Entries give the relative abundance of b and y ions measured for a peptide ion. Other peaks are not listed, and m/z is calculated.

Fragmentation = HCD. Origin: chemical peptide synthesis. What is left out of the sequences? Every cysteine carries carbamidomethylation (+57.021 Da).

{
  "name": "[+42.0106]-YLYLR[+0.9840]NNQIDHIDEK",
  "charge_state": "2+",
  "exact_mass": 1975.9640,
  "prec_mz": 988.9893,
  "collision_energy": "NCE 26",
  "MZ": [147.1128,276.1554,319.1652,391.1823,482.2286,595.3126,641.3253,748.3786,756.3522,829.9103,869.4363,886.4523,980.4836,997.4949,1111.5378,1225.5808,1382.6659],
  "h": [3,19,30,21,32,14,15,5,13,19,5,6,100,5,4,34,7],
  "ann": ["y1","y2","b2","y3","b3","b4","y5","y12(2+)","y6","y13(2+)","y7","y14(2+)","b7","y8","y9","y10","y11"]
}

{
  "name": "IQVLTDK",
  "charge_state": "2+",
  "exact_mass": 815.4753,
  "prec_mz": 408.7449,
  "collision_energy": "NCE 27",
  "MZ": [147.1128,242.1499,262.1397,341.2183,352.2029,363.1874,476.2715,575.3399,703.3985],
  "h": [7,41,12,6,2,27,26,100,42],
  "ann": ["y1","b2","y2","b3","y6(2+)","y3","y4","y5","y6"]
}

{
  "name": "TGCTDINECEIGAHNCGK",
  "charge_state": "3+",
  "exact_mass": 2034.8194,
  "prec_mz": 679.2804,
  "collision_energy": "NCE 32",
  "MZ": [147.1128,159.0764,204.1343,308.1370,319.1071,364.1649,372.1663,428.7083,478.2079,493.2296,535.1817,573.2449,615.2668,637.7662,686.3039,694.7877,743.3253,751.3298,808.8432,856.4094,859.3671,939.3824,985.4520,1145.4827,1274.5253,1388.5681],
  "h": [11,27,11,6,26,12,15,7,27,4,11,21,25,10,24,54,100,28,35,40,38,8,21,25,13,12],
  "ann": ["y1","b2","y2","y5(2+)","b3","y3","y7(2+)","y8(2+)","y4","y9(2+)","b5","y10(2+)","y5","y11(2+)","y6","y12(2+)","y7","y13(2+)","y14(2+)","y8","y15(2+)","y16(2+)","y9","y10","y11","y12"]
}

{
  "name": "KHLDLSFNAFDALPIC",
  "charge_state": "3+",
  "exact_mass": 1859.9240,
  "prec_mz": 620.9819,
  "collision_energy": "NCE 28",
  "MZ": [179.0485,266.1612,292.1326,379.2452,389.1853,478.2534,494.2722,502.2694,513.7720,573.3065,587.3062,607.3562,644.8196,680.3383,694.3882,736.8802,785.4066,841.4567,841.9487,955.4996,1026.5367,1173.6051,1288.6321,1359.6692,1472.7533],
  "h": [100,1,9,2,57,4,2,2,10,1,4,3,30,44,3,24,10,3,2,3,5,1,1,6,6],
  "ann": ["y1","b2","y2","b3","y3","b8(2+)","b4","y4","b9(2+)","y5","b10(2+)","b5","b11(2+)","b12(2+)","b6","b13(2+)","b14(2+)","b7","b15(2+)","b8","b9","b10","b11","b12","b13"]
}

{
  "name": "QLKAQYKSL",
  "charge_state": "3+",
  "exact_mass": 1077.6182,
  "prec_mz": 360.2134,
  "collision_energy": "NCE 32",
  "MZ": [132.1019,219.1339,242.1499,347.2289,419.2451,430.7531,441.2820,474.2691,475.7871,510.2922,638.3508,709.3879,732.4039,837.4828],
  "h": [81,72,6,100,28,8,89,28,6,34,11,19,13,6],
  "ann": ["y1","y2","b2","y3","y7(2+)","b7(2+)","b4","b8(2+)","y8(2+)","y4","y5","y6","b6","y7"]
}

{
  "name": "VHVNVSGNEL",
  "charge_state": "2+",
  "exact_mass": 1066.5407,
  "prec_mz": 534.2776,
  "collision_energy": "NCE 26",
  "MZ": [132.1019,237.1346,261.1445,336.2030,375.1874,404.2090,450.2459,468.7303,519.2409,549.3143,636.3464,693.3679,807.4108,936.4534],
  "h": [60,21,19,19,17,13,28,57,15,85,53,38,100,87],
  "ann": ["y1","b2","y2","b3","y3","b8(2+)","b4","b9(2+)","y5","b5","b6","b7","b8","b9"]
}

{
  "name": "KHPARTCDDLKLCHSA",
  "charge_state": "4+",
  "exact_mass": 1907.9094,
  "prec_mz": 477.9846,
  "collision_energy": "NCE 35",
  "MZ": [177.0870,266.1612,294.1339,314.1459,358.1814,414.7234,472.2369,474.1765,516.2415,529.7504,541.2458,548.5925,578.2839,587.2606,594.2787,597.7878,715.3556,773.8587,822.3851,828.4396],
  "h": [44,34,2,27,22,59,12,17,2,2,20,100,5,39,24,7,15,5,17,2],
  "ann": ["y2","b2","y5(2+)","y3","y6(2+)","y7(2+)","y8(2+)","y4","y13(3+)","y9(2+)","b9(2+)","y14(3+)","b14(3+)","y5","y15(3+)","b10(2+)","y6","y13(2+)","y14(2+)","y7"]
}

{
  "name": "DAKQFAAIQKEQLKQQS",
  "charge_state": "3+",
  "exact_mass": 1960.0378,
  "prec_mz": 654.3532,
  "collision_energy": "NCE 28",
  "MZ": [234.1084,315.1663,362.1670,443.2249,490.2620,494.7747,558.8040,590.2933,603.3461,615.3461,615.8275,650.8646,661.3304,679.8568,686.3832,731.4046,732.3675,736.3988,759.9174,800.4463,823.9467,845.4516,860.4472,864.4756,887.9941,973.5101,988.5422],
  "h": [25,25,25,25,38,12,12,25,25,12,25,25,12,25,50,25,62,25,100,25,100,25,38,38,12,12,25],
  "ann": ["y2","b3","y3","b4","y4","y8(2+)","y9(2+)","b5","y5","y10(2+)","b11(2+)","y11(2+)","b6","b12(2+)","y12(2+)","y6","b7","b13(2+)","y13(2+)","b14(2+)","y14(2+)","b8","y7","b15(2+)","y15(2+)","b9","y8"]
}

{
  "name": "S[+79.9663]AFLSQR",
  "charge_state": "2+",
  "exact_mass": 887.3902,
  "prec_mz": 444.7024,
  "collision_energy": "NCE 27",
  "MZ": [175.1190,239.0428,303.1775,325.6847,386.1112,390.2096,503.2936,650.3621,721.3992],
  "h": [6,3,4,8,11,45,100,25,6],
  "ann": ["y1","b2","y2","y5(2+)","b3","y3","y4","y5","y6"]
}

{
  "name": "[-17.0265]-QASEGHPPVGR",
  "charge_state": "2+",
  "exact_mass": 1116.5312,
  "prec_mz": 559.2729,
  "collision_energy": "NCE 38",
  "MZ": [175.1190,232.1404,263.1608,270.1085,331.2088,331.6903,360.2010,399.1510,428.2616,525.3143,593.2314,662.3733,719.3947],
  "h": [5,3,6,2,2,3,1,1,19,100,10,3,5],
  "ann": ["y1","y2","y5(2+)","b3","y3","y6(2+)","y7(2+)","b4","y4","y5","b6","y6","y7"]
}

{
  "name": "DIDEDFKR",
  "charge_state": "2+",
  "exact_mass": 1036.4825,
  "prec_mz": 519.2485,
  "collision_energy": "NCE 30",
  "MZ": [175.1190,229.1183,303.2139,344.1452,347.6796,405.1931,450.2823,461.7351,565.3093,694.3519,809.3788],
  "h": [10,17,2,7,4,25,11,11,14,24,100],
  "ann": ["y1","b2","y2","b3","y5(2+)","y6(2+)","y3","y7(2+)","y4","y5","y6"]
}

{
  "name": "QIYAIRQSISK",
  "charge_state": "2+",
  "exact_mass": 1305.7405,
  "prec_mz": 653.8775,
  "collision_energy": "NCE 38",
  "MZ": [147.1128,234.1448,242.1499,347.2289,405.2133,434.2609,451.7745,476.2504,533.3062,562.3195,580.8248,589.8482,718.4206,745.4355,831.5047,873.4941,902.5418,960.5261,1065.6051,1073.6102,1160.6422,1178.6892],
  "h": [24,36,13,2,4,5,2,3,3,4,2,2,13,4,13,2,34,9,100,3,4,11],
  "ann": ["y1","y2","b2","y3","b3","y4","y8(2+)","b4","y9(2+)","y5","b10(2+)","y10(2+)","y6","b6","y7","b7","y8","b8","y9","b9","b10","y10"]
}